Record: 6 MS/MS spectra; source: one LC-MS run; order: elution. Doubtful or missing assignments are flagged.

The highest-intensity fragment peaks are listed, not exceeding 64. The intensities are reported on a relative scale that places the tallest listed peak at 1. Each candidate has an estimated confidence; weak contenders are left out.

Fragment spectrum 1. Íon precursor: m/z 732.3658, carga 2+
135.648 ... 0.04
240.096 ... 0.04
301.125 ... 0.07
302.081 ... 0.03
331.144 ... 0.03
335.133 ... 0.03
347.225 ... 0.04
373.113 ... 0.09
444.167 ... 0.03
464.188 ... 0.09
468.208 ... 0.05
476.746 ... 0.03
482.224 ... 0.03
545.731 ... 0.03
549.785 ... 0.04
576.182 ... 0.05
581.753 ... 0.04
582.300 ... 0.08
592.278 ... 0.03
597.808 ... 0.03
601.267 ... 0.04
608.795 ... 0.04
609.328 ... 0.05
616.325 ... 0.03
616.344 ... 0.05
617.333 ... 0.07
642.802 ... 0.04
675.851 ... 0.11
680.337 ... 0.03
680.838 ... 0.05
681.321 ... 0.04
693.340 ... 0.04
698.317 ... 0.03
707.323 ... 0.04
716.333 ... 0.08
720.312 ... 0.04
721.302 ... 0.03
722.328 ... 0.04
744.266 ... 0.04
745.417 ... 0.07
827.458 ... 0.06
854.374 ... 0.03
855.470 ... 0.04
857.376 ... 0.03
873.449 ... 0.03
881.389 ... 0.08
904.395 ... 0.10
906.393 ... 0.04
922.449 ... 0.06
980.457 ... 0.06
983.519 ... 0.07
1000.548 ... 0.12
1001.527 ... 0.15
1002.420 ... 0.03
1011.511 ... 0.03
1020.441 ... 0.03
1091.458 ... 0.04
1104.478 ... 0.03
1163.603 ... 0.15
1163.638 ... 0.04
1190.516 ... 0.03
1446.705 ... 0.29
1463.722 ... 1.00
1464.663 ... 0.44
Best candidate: NWYQQKPDGTVK
Conf.: 45%
Observed mass: 1462.717 Da
Ions assigned: b(2) at 301.13, y(3) at 347.23, b(3) at 464.19, y(10)++ at 582.30, b(10)-NH3++ at 601.27, y(6) at 616.33, b(5) at 720.31, y(8)-NH3 at 855.47, y(9)-NH3 at 983.52, y(9) at 1000.55, y(10) at 1163.60, p at 1463.72

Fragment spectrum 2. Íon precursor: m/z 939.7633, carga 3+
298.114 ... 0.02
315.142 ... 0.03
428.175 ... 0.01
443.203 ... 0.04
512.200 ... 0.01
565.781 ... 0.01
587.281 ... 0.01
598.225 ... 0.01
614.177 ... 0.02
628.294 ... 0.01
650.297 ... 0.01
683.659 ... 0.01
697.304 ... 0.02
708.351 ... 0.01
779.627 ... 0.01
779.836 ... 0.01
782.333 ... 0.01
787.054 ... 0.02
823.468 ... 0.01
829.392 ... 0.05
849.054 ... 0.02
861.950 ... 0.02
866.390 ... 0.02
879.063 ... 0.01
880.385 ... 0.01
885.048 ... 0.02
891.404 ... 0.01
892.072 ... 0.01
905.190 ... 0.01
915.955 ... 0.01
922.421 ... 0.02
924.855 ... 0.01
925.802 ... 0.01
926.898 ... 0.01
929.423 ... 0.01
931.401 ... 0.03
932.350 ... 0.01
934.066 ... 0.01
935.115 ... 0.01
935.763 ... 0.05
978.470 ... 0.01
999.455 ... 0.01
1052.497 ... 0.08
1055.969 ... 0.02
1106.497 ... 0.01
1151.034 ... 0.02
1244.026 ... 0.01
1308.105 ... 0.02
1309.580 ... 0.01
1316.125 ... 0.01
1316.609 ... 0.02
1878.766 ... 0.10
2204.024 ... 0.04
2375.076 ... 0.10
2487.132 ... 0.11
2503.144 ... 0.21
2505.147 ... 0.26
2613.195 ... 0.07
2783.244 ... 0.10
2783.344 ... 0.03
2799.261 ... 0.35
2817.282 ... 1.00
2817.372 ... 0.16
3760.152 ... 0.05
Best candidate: WQQGNTFTC(cam)SVLHEGLHNHH(cam)TEK
Conf.: 15%
Competing matches: WQQGNTFTC(cam)SVLHEGLHNH(cam)HTEK (15%); WQQGNTFTC(cam)SVLHEGLHNHHTE(cam)K (5%)
Observed mass: 2816.268 Da
Ions assigned, assuming the first: b(2)-NH3 at 298.11, b(2) at 315.14, b(3) at 443.20, b(6)-H2O at 697.30, y(5) at 708.35, y(16)++ at 978.47, y(19)-NH3++ at 1151.03, b(11) at 1309.58, y(22)++ at 1316.13, y(18) at 2204.02, y(20) at 2375.08, y(21) at 2503.14, y(22)-H2O at 2613.20, p at 2817.28

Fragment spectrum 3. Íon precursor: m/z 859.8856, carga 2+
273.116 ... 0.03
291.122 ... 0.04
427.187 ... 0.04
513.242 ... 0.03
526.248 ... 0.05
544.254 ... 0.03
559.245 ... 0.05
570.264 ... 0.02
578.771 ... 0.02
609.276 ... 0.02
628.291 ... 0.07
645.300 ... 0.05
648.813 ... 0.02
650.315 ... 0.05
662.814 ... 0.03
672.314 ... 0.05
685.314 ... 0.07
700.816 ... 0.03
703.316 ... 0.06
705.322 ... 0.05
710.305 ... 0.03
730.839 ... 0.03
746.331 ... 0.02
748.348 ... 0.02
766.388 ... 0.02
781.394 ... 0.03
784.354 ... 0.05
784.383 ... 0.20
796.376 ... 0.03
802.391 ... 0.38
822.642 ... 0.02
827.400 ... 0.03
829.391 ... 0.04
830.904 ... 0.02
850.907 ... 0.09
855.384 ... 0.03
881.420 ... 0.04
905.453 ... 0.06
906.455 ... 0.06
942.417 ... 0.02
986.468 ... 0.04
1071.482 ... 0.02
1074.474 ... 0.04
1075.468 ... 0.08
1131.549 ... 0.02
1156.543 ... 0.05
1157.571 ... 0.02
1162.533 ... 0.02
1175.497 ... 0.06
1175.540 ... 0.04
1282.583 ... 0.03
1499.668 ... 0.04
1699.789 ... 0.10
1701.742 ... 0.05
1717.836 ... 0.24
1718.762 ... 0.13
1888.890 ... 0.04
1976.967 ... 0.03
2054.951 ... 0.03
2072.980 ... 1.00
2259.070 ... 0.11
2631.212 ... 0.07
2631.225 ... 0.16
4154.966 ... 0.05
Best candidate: EVESVTPEHC(cam)IFASN
Conf.: 60%
Observed mass: 1717.757 Da
Ions assigned: y(3)-H2O at 273.12, y(3) at 291.12, b(5)-H2O at 526.25, b(5) at 544.25, b(6) at 645.30, y(10) at 1175.50, b(13) at 1499.67

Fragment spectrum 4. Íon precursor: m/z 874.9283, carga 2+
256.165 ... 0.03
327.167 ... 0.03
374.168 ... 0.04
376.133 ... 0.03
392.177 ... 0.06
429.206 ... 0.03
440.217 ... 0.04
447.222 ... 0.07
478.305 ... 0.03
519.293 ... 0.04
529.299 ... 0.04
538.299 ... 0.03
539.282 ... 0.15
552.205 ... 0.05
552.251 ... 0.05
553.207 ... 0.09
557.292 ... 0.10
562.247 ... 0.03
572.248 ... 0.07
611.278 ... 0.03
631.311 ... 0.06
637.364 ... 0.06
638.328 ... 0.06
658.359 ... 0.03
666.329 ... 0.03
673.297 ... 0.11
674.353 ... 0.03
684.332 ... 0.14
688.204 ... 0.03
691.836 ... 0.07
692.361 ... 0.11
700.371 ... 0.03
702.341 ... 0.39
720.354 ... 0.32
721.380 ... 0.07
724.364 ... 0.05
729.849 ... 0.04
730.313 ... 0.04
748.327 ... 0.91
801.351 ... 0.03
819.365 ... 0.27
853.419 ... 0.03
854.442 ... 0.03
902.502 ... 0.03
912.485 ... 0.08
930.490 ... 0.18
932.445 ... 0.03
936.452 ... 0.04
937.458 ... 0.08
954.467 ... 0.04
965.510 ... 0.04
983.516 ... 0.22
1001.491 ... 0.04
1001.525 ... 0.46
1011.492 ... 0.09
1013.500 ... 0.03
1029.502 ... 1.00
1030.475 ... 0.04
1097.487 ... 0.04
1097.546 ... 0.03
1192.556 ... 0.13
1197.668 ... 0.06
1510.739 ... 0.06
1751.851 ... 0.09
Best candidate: TTAPSVYPLAPVC(cam)GGTTG
Conf.: 90%
Theoretical neutral mass: 1747.8451 Da | Precursor mass error: -1.7 ppm | Observed mass: 1747.842 Da
Ions assigned: y(5)-H2O at 374.17, y(5) at 392.18, b(5)-H2O at 440.22, internal PSVY at 447.22, a(6) at 529.30, b(6)-H2O at 539.28, y(6) at 552.21, b(6) at 557.29, internal PVC(cam)GGT at 572.25, internal PLAPVC(cam) at 638.33, a(7) at 692.36, b(7)-H2O at 702.34, b(7) at 720.35, y(8)-H2O at 730.31, y(8) at 748.33, y(9)-H2O at 801.35, y(9) at 819.37, a(9) at 902.50, b(9)-H2O at 912.49, b(9) at 930.49, y(10) at 932.45, b(10)-H2O at 983.52, b(10) at 1001.53, y(11)-H2O at 1011.49, y(11) at 1029.50, y(12) at 1192.56

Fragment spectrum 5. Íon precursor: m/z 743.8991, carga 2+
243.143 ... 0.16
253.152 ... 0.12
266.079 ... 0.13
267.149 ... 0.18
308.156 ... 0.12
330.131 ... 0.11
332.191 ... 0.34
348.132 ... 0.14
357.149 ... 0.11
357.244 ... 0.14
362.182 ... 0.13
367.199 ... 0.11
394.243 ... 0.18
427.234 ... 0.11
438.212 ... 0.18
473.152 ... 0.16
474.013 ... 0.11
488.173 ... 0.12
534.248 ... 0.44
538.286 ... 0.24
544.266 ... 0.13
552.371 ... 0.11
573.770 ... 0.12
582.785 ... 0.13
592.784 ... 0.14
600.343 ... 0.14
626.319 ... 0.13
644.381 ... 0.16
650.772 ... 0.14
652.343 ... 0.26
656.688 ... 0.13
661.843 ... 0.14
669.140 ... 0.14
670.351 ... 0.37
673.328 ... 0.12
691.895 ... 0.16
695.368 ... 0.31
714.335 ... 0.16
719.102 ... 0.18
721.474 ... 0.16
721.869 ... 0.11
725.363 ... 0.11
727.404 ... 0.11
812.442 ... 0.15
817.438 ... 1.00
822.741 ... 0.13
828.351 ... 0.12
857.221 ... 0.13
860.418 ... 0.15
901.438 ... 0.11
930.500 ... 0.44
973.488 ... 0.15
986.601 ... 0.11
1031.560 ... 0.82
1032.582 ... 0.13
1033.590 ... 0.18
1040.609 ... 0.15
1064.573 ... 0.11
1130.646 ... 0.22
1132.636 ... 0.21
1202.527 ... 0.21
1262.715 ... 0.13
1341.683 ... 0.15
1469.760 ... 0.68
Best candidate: PQMVTLGLLSDQGK
Conf.: 80%
Observed mass: 1485.784 Da
Ions assigned: y(3) at 332.19, b(4)-H2O at 438.21, y(5) at 534.25, b(6)-H2O at 652.34, b(6) at 670.35, y(13)++ at 695.37, y(8) at 817.44, y(9) at 930.50, y(10) at 1031.56, y(11) at 1130.65

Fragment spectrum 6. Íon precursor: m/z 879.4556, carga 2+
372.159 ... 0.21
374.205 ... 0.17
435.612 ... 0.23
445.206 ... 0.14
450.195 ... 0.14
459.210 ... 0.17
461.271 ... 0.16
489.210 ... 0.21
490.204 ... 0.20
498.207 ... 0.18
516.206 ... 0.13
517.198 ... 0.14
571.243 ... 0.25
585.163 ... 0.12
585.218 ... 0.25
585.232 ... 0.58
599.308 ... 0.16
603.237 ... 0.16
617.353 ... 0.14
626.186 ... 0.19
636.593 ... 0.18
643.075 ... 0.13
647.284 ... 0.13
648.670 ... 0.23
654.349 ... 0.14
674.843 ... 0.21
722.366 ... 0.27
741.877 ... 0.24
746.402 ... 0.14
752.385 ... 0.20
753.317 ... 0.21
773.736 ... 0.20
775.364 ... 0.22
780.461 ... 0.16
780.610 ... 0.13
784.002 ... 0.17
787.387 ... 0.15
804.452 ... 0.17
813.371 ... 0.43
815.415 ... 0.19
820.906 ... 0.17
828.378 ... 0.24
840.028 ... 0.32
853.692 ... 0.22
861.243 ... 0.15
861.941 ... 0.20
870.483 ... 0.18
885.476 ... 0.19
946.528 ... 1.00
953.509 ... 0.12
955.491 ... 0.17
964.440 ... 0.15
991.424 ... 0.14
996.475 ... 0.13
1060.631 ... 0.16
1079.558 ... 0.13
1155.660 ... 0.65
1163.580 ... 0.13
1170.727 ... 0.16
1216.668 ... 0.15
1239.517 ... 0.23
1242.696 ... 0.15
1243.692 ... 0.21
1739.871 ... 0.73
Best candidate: (cam)-AQDGSSPLSLQDLIEK
Conf.: 40%
Observed mass: 1756.897 Da
Ions assigned: b(5) at 516.21, b(6)-H2O at 585.23, b(6) at 603.24, y(5) at 617.35, b(8) at 813.37, y(15)++ at 815.42, b(10)-NH3 at 996.48, y(10) at 1155.66, y(11) at 1242.70, y(11) M+1 at 1243.69

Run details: Derived from Mus musculus. The sample: material: sperm; genotype: Lrrc23 knockout; extract: urea lysate, trypsin digest. Digestion protease: trypsin. Spectra were acquired on timsTOF Pro.